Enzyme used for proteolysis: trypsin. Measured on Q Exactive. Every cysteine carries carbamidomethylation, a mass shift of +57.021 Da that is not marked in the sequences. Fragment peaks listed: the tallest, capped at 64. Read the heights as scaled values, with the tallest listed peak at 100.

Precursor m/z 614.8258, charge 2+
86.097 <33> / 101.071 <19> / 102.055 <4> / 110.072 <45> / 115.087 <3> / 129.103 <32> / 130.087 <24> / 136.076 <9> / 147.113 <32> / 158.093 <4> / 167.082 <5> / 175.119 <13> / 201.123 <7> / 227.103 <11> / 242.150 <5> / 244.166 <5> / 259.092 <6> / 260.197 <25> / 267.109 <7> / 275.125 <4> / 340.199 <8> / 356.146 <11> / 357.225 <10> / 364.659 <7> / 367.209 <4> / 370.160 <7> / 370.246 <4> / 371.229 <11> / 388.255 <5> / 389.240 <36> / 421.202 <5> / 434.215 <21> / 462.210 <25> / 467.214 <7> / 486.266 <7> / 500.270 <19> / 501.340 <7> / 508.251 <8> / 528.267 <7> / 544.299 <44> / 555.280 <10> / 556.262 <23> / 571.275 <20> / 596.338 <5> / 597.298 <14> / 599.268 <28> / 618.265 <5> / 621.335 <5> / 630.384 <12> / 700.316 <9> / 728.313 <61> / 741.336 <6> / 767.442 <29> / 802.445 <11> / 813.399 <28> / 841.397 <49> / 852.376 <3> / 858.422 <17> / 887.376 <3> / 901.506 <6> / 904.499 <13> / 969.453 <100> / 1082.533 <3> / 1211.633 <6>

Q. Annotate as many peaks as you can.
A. 147.113 (y(1)), 260.197 (y(2)), 388.255 (y(3)), 501.340 (y(4)), 630.384 (y(5)), 767.442 (y(6)), 904.499 (y(7)), 462.210 (b(4)), 599.268 (b(5)), 728.313 (b(6)), 364.659 (b(6)^2), 841.397 (b(7)), 421.202 (b(7)^2), 969.453 (b(8)), 1082.533 (b(9)), 129.103 (y(1)-H2O), 130.087 (y(1)-NH3), 370.246 (y(3)-H2O), 371.229 (y(3)-NH3), 356.146 (b(6)-NH3^2), 434.215 (a(4)), 571.275 (a(5)), 700.316 (a(6)), 813.399 (a(7)), 242.150 (internal IQ), 267.109 (internal HE), 275.125 (internal HH), 508.251 (internal HEIQ), 86.097 (Imm-L/I), 101.071 (Imm-Q), 102.055 (Imm-E), 110.072 (Imm-H)

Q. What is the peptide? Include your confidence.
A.
1. (pyro)-QNVHHEIQLK, probability 99%

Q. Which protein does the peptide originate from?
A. Alpha-glucosidase (FUT82_16540, A0AAE6M9L0, Treponema phagedenis), residues 318 to 327; the same sequence is also encoded elsewhere (other genes: 1).